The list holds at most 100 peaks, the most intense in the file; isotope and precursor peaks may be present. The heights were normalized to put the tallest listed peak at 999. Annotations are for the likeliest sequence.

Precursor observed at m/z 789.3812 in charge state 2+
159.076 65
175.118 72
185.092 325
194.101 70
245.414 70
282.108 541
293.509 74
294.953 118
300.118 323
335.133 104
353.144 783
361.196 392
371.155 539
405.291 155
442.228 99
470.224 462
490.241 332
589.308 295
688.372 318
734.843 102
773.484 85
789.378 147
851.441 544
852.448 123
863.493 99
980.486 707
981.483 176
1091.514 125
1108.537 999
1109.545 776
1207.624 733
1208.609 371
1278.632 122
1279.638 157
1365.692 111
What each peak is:
internal SA	159.076
y1	175.118
a2	185.092
b3-H2O	282.108
b3	300.118
b4-H2O	353.144
y2	361.196
b4	371.155
a5	442.228
b5	470.224
y3	490.241
y4	589.308
y5	688.372
parent++	789.378
y6	851.441
y6 isotope	852.448
y7	980.486
y7 isotope	981.483
y8-NH3	1091.514
y8	1108.537
y8 isotope	1109.545
y9	1207.624
y10	1278.632
y10 isotope	1279.638
y11	1365.692
Sequence: DPSAVQEYVVEWR (99%)
PTMs: none
Formula: C71H104N18O23
Calculated mass: 1576.7522 Da
Error: -2.7 ppm
From protein: Interleukin-12 receptor subunit beta-2 (IL12RB2, Q99665)
Observed mass: 1576.748 Da

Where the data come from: The specimen is from Homo sapiens. Protein digestion was performed with trypsin. Precursor fragmentation: HCD.